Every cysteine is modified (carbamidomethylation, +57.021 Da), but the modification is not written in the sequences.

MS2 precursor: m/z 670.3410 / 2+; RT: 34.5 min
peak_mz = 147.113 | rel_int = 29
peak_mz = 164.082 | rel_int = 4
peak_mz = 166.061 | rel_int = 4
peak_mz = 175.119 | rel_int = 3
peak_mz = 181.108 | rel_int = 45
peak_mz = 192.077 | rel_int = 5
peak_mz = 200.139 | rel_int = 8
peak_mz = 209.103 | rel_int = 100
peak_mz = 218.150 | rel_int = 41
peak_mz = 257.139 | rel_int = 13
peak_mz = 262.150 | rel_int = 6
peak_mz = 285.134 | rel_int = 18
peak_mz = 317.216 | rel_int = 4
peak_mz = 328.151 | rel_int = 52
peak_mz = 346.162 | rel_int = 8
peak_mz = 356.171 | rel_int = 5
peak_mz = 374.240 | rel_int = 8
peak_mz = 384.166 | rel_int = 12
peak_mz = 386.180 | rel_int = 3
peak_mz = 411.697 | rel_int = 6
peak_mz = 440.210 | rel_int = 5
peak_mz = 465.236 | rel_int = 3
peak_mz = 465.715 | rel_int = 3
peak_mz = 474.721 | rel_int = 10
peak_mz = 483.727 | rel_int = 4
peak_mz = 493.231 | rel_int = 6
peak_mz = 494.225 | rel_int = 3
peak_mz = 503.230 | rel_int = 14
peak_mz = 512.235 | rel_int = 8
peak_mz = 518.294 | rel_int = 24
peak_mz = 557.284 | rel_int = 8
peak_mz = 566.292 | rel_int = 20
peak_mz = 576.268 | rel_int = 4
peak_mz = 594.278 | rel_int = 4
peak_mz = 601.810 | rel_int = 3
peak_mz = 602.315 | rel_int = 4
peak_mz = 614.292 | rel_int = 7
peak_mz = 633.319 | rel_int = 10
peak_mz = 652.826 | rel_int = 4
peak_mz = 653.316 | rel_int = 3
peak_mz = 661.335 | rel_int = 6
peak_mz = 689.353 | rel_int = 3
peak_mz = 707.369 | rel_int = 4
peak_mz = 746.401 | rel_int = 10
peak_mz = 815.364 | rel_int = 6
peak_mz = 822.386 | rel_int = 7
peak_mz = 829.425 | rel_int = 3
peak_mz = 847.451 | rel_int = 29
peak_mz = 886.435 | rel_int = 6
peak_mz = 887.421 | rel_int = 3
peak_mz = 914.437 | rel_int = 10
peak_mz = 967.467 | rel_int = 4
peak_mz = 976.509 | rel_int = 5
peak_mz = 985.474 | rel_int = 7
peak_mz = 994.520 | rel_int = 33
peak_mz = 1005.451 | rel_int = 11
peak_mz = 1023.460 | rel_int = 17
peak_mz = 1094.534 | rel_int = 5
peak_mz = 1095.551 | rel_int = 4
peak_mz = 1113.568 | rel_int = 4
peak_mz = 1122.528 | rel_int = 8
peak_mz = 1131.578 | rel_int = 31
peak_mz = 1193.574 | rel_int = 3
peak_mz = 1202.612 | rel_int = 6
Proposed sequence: HAHFTLDGSGVAK, 0.99
Modified residues: none
Molecular formula: C59H90N18O18
Share of listed intensity explained: 87%
Source protein: Fumarate hydratase class I (fumA, Q1LL24)
Precursor neutral mass: 1338.667 Da
Residues the ladder does not order: none
Identified fragments:
peak_mz = 147.113 | rel_int = 29 | ann = y1
peak_mz = 164.082 | rel_int = 4 | ann = ?
peak_mz = 166.061 | rel_int = 4 | ann = ?
peak_mz = 175.119 | rel_int = 3 | ann = ?
peak_mz = 181.108 | rel_int = 45 | ann = a2
peak_mz = 192.077 | rel_int = 5 | ann = ?
peak_mz = 200.139 | rel_int = 8 | ann = y2-H2O
peak_mz = 209.103 | rel_int = 100 | ann = b2
peak_mz = 218.150 | rel_int = 41 | ann = y2
peak_mz = 257.139 | rel_int = 13 | ann = int HF-CO
peak_mz = 262.150 | rel_int = 6 | ann = ?
peak_mz = 285.134 | rel_int = 18 | ann = int HF
peak_mz = 317.216 | rel_int = 4 | ann = y3
peak_mz = 328.151 | rel_int = 52 | ann = b3-H2O
peak_mz = 346.162 | rel_int = 8 | ann = b3
peak_mz = 356.171 | rel_int = 5 | ann = int AHF
peak_mz = 374.240 | rel_int = 8 | ann = y4
peak_mz = 384.166 | rel_int = 12 | ann = ?
peak_mz = 386.180 | rel_int = 3 | ann = int HFT
peak_mz = 411.697 | rel_int = 6 | ann = b7(2+)
peak_mz = 440.210 | rel_int = 5 | ann = b8(2+)
peak_mz = 465.236 | rel_int = 3 | ann = a4
peak_mz = 465.715 | rel_int = 3 | ann = ?
peak_mz = 474.721 | rel_int = 10 | ann = b9-H2O(2+)
peak_mz = 483.727 | rel_int = 4 | ann = b9(2+)
peak_mz = 493.231 | rel_int = 6 | ann = b4
peak_mz = 494.225 | rel_int = 3 | ann = ?
peak_mz = 503.230 | rel_int = 14 | ann = b10-H2O(2+)
peak_mz = 512.235 | rel_int = 8 | ann = b10(2+)
peak_mz = 518.294 | rel_int = 24 | ann = y6
peak_mz = 557.284 | rel_int = 8 | ann = y11-H2O(2+)
peak_mz = 566.292 | rel_int = 20 | ann = y11(2+)
peak_mz = 576.268 | rel_int = 4 | ann = b5-H2O
peak_mz = 594.278 | rel_int = 4 | ann = b5
peak_mz = 601.810 | rel_int = 3 | ann = y12(2+)
peak_mz = 602.315 | rel_int = 4 | ann = y12(2+)+i
peak_mz = 614.292 | rel_int = 7 | ann = ?
peak_mz = 633.319 | rel_int = 10 | ann = y7
peak_mz = 652.826 | rel_int = 4 | ann = ?
peak_mz = 653.316 | rel_int = 3 | ann = ?
peak_mz = 661.335 | rel_int = 6 | ann = precursor-H2O(2+)
peak_mz = 689.353 | rel_int = 3 | ann = b6-H2O
peak_mz = 707.369 | rel_int = 4 | ann = b6
peak_mz = 746.401 | rel_int = 10 | ann = y8
peak_mz = 815.364 | rel_int = 6 | ann = ?
peak_mz = 822.386 | rel_int = 7 | ann = b7
peak_mz = 829.425 | rel_int = 3 | ann = ?
peak_mz = 847.451 | rel_int = 29 | ann = y9
peak_mz = 886.435 | rel_int = 6 | ann = ?
peak_mz = 887.421 | rel_int = 3 | ann = ?
peak_mz = 914.437 | rel_int = 10 | ann = ?
peak_mz = 967.467 | rel_int = 4 | ann = ?
peak_mz = 976.509 | rel_int = 5 | ann = y10-H2O
peak_mz = 985.474 | rel_int = 7 | ann = ?
peak_mz = 994.520 | rel_int = 33 | ann = y10
peak_mz = 1005.451 | rel_int = 11 | ann = b10-H2O
peak_mz = 1023.460 | rel_int = 17 | ann = b10
peak_mz = 1094.534 | rel_int = 5 | ann = a11
peak_mz = 1095.551 | rel_int = 4 | ann = ?
peak_mz = 1113.568 | rel_int = 4 | ann = y11-H2O
peak_mz = 1122.528 | rel_int = 8 | ann = b11
peak_mz = 1131.578 | rel_int = 31 | ann = y11
peak_mz = 1193.574 | rel_int = 3 | ann = b12
peak_mz = 1202.612 | rel_int = 6 | ann = y12

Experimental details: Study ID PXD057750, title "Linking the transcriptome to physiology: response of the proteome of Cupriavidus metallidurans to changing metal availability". The sample analysed here came from Cupriavidus metallidurans CH34. Sample conditions: medium: Tris-buffered mineral salt medium with sodium gluconate. Protease used: trypsin. Which instrument and fragmentation? Orbitrap Exploris 480 and HCD.